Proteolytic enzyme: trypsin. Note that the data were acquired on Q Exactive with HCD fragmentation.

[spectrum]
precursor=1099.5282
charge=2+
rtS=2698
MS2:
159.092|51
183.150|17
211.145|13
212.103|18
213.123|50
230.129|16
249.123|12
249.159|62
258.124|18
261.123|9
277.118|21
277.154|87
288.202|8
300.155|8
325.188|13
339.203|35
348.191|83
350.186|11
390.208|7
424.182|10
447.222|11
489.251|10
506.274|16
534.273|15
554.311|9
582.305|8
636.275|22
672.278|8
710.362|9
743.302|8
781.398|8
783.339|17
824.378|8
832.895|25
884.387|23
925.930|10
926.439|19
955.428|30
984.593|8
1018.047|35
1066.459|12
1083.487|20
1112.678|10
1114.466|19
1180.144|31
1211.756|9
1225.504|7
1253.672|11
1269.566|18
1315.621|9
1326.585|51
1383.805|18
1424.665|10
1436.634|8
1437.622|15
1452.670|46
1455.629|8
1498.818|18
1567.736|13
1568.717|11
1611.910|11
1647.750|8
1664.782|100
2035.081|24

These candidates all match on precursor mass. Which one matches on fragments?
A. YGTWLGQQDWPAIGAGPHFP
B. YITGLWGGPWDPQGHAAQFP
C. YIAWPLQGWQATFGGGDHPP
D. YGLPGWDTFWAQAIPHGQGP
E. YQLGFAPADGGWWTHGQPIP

Best fit: C
b and y ions that find a matching peak: 0 for A, 1 for B, 16 for C, 0 for D and 0 for E.

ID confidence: 0.99
Peak labels:
213.123 → y2
350.186 → y3
636.275 → y7
783.339 → y8
884.387 → y9
955.428 → y10
1083.487 → y11
1269.566 → y12
1326.585 → y13
1567.736 → y15
1664.782 → y16
832.895 → y16++
925.930 → y17++
277.154 → b2
348.191 → b3
534.273 → b4
1066.459 → y11-NH3
1436.634 → y14-H2O
1437.622 → y14-NH3
1647.750 → y16-NH3
824.378 → y16-NH3++
249.159 → a2
506.274 → a4
183.150 → PL-CO internal
211.145 → PL internal
230.129 → AW-CO internal
249.123 → TF internal
258.124 → AW internal
339.203 → PLQ internal
582.305 → PLQGW internal
710.362 → PLQGWQ internal
159.092 → immonium W
926.439 → y17++ M+1